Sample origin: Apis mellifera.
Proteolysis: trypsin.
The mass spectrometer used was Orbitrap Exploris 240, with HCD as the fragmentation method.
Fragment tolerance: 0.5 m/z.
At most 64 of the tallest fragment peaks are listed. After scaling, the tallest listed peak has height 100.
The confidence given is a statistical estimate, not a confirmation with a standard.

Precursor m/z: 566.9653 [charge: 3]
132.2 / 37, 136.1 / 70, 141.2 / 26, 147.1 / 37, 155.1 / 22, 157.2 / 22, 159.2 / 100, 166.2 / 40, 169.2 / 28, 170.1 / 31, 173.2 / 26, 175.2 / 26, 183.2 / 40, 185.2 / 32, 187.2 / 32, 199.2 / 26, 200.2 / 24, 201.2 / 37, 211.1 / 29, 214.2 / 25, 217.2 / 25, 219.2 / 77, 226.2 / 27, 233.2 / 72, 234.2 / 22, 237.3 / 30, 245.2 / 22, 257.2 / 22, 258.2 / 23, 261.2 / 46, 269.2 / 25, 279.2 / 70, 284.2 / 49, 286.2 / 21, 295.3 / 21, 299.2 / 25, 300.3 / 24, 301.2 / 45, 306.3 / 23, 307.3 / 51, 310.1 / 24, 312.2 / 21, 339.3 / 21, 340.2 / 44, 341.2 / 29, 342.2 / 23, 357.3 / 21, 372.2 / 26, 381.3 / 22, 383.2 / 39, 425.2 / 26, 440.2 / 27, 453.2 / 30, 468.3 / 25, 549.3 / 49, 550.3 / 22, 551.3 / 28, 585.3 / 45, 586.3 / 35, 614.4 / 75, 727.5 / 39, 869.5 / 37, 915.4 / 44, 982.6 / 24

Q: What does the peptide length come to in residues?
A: Number of residues: 15.

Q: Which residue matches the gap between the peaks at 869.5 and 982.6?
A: The interval measures 113.1 and matches leucine or isoleucine (L/I), residue mass 113.1.

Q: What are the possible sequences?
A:
* WNAITMLGNLAMHVK (99%)

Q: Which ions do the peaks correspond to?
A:
y1	147.1
y3	383.2
y5	585.3
y8	869.5
y9	982.6
b2	301.2
b3	372.2
b13²⁺	727.5
b4-NH3	468.3
immonium W	159.2

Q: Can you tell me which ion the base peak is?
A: m/z 159.2 is assigned as immonium W, that is, the immonium ion of tryptophan.

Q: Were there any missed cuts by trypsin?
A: Zero missed sites.

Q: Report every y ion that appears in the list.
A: y1, y3, y5, y8 and y9.

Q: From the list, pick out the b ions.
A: b2, b3 and b13.